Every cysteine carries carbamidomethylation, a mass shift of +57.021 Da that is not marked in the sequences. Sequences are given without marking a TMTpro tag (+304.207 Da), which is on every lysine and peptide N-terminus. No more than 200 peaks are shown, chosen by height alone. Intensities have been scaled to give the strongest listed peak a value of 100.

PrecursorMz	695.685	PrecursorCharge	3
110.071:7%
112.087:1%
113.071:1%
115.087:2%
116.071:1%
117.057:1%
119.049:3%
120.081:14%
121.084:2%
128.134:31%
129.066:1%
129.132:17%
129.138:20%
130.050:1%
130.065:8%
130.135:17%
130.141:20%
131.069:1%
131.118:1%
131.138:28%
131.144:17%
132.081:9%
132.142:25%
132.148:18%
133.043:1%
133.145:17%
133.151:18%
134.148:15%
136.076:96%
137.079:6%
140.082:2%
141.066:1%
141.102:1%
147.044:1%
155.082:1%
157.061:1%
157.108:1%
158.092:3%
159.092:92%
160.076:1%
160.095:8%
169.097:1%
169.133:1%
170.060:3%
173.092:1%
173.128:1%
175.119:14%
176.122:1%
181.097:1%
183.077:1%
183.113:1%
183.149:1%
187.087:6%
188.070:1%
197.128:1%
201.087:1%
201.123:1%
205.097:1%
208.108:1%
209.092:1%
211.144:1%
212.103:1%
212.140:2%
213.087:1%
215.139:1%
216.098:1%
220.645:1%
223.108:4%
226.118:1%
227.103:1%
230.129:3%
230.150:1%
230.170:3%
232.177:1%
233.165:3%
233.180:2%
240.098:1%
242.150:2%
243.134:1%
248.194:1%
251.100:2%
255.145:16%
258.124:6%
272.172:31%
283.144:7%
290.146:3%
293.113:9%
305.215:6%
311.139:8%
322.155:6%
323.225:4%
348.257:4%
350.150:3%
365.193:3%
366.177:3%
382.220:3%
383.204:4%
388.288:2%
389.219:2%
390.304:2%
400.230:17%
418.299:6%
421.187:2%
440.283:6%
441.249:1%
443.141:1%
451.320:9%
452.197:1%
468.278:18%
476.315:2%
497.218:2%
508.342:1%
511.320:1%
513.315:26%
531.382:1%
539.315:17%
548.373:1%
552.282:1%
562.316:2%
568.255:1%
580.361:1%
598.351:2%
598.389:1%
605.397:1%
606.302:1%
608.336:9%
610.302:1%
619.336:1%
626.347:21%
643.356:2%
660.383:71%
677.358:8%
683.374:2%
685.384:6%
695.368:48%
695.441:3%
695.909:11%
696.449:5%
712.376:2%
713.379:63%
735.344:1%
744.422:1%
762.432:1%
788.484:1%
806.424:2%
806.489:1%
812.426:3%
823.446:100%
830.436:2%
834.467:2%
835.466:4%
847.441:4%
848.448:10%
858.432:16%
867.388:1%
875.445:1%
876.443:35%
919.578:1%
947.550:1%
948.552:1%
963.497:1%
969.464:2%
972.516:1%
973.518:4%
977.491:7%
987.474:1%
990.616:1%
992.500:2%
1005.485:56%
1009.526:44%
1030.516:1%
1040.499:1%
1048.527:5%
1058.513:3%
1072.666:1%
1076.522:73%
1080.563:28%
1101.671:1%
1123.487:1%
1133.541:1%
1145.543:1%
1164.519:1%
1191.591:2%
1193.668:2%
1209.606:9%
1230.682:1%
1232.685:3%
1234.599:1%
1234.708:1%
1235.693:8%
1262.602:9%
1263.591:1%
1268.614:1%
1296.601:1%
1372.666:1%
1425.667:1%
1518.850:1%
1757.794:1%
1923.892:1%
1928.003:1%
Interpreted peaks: 175.119 [y(1) +R], 272.172 [y(2) +P], 400.230 [y(3) +Q], 513.315 [y(4) +L], 660.383 [y(5) +F], 823.446 [y(6) +Y], 1009.526 [y(7) +W], 1080.563 [y(8) +A], 1209.606 [y(9) +E], 1372.666 [y(10) +Y], 468.278 [b(1) +Y], 539.315 [b(2) +A], 626.347 [b(3) +S], 713.379 [b(4) +S], 876.443 [b(5) +Y], 1005.485 [b(6) +E], 1076.522 [b(7) +A], 1262.602 [b(8) +W], 1425.667 [b(9) +Y], 157.108 [y(1)-H2O], 158.092 [y(1)-NH3], 255.145 [y(2)-NH3], 382.220 [y(3)-H2O], 383.204 [y(3)-NH3], 643.356 [y(5)-NH3], 806.424 [y(6)-NH3], 992.500 [y(7)-NH3], 1191.591 [y(9)-H2O], 608.336 [b(3)-H2O], 858.432 [b(5)-H2O], 987.474 [b(6)-H2O], 1058.513 [b(7)-H2O], 440.283 [a(1)], 511.320 [a(2)], 598.351 [a(3)], 685.384 [a(4)], 848.448 [a(5)], 977.491 [a(6)], 1048.527 [a(7)], 1234.599 [a(8)], 173.092 [EA-CO internal], 183.077 [EA-H2O internal], 201.087 [EA internal], 223.108 [SY-CO internal], 226.118 [QP internal], 230.129 [AW-CO internal], 242.150 [LQ internal], 251.100 [SY internal], 258.124 [AW internal], 283.144 [YF-CO internal], 293.113 [YE internal], 311.139 [YF internal], 322.155 [WY-CO internal], 350.150 [WY internal], 389.219 [FLQ internal], 421.187 [AWY internal], 497.218 [WYF internal], 552.282 [YFLQ internal], 568.255 [AWYF internal], 610.302 [WYFL internal], 112.087 [R-NH3 immonium], 120.081 [F immonium], 136.076 [Y immonium], 159.092 [W immonium], 305.215 [cleaved tag], 128.134 [reporter ion], 129.132 [reporter ion], 129.138 [reporter ion], 130.135 [reporter ion], 130.141 [reporter ion], 131.138 [reporter ion], 131.144 [reporter ion], 132.142 [reporter ion], 132.148 [reporter ion], 133.145 [reporter ion], 133.151 [reporter ion], 134.148 [reporter ion], 121.084 [F immonium 13C], 137.079 [Y immonium 13C], 160.095 [W immonium 13C], 176.122 [y(1) 13C]
First choice: YASSYEAWYFLQPR (near certain, 99%)
PTMs: only the fixed ones
Monoisotopic mass: 2084.0328 Da
Share of listed intensity explained: 82%
Organism: Rattus norvegicus
Observed mass: 2084.033 Da
Residues the ladder does not order: none

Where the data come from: The sample comes from Rattus norvegicus. Recorded for this sample: material: hippocampus; time: aged (70 weeks old at start); tmt mix: ethanol gavage and water gavage rats; fraction: 11. The proteins were cleaved with trypsin. The instrument used was Q Exactive HF.